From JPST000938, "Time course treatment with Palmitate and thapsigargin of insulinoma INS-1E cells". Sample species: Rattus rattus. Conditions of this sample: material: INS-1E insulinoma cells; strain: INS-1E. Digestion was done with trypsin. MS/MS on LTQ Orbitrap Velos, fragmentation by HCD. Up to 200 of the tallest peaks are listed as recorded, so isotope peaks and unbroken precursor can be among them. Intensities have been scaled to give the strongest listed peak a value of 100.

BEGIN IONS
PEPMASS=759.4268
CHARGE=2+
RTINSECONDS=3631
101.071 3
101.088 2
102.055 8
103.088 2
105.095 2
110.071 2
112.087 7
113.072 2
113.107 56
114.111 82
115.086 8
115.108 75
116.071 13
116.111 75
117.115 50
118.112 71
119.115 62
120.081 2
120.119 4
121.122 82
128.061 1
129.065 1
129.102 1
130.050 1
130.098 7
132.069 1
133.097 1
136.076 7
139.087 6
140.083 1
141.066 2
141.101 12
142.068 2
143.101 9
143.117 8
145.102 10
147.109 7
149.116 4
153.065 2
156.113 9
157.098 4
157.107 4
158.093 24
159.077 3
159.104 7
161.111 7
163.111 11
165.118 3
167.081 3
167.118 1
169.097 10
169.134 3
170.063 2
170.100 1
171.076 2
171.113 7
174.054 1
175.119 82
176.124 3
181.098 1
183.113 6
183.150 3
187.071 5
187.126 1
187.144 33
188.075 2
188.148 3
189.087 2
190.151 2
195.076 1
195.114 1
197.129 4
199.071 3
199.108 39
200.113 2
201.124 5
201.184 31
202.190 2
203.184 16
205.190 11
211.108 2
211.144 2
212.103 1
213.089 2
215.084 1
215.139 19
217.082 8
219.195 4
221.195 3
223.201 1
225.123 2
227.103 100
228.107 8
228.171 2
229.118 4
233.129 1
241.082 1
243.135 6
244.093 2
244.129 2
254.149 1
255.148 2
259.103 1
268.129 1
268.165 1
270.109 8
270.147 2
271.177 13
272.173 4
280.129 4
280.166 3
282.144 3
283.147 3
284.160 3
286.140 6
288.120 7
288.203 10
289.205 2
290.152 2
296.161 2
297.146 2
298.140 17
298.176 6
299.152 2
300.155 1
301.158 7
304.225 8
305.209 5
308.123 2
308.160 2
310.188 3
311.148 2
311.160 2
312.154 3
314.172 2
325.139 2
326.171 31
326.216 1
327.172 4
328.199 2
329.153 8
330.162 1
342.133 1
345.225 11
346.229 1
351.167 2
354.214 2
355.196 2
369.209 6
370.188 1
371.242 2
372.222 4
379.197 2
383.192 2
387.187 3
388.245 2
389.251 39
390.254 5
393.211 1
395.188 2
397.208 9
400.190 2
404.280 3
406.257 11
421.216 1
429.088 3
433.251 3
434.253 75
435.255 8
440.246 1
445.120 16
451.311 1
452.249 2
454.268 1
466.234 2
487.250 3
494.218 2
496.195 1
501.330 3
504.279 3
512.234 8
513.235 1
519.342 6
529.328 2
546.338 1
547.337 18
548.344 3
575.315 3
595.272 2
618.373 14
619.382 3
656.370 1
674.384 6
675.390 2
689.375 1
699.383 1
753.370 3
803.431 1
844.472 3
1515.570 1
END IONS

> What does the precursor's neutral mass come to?
The calculation (m/z − 1.00728) × 2 returns 1516.839 Da.

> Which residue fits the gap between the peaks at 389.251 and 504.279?
The separation is 115.028, consistent with aspartate (D) at residue mass 115.027.

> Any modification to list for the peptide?
Yes (an iTRAQ 8-plex tag on the N-terminus).

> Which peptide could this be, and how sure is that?
[iTRAQ8plex]-ELAPEVADTLR - 99%

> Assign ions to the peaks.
{"102.055": "immonium E", "112.087": "immonium R-NH3", "113.107": "tag reporter", "114.111": "tag reporter", "115.108": "tag reporter", "116.111": "tag reporter", "117.115": "tag reporter", "118.112": "tag reporter", "119.115": "tag reporter", "120.119": "tag reporter", "121.122": "tag reporter", "157.107": "y1-H2O+", "158.093": "y1-NH3+", "175.119": "y1+", "176.124": "y1+ iso1", "270.109": "int(ADT-H2O)", "271.177": "y2-NH3+", "280.129": "int(APE-H2O)", "282.144": "int(EVA-H2O)", "286.140": "int(VAD)", "288.120": "int(ADT)", "288.203": "y2+", "289.205": "y2+ iso1", "298.140": "int(APE)", "300.155": "int(EVA)", "305.209": "cleaved tag", "308.160": "int(PEV-H2O)", "312.154": "int(DTL-H2O)", "326.171": "int(PEV)", "327.172": "int(PEV) iso1", "330.162": "int(DTL)", "371.242": "y3-H2O+", "372.222": "y3-NH3+", "387.187": "int(VADT)", "389.251": "y3+", "390.254": "y3+ iso1", "393.211": "y7-H2O++", "397.208": "int(APEV)", "406.257": "a1+", "434.253": "b1+", "435.255": "b1+ iso1", "487.250": "y4-NH3+", "504.279": "y4+", "512.234": "int(PEVAD)", "513.235": "int(PEVAD) iso1", "519.342": "a2+", "529.328": "b2-H2O+", "547.337": "b2+", "548.344": "b2+ iso1", "575.315": "y5+", "618.373": "b3+", "619.382": "b3+ iso1", "656.370": "y6-H2O+", "674.384": "y6+", "675.390": "y6+ iso1", "803.431": "y7+", "844.472": "b5+"}

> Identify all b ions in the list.
b1, b2, b3 and b5.

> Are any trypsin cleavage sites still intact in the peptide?
No missed cleavages.

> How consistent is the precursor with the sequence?
Theoretical m/z 759.4275; mass error -0.9 ppm.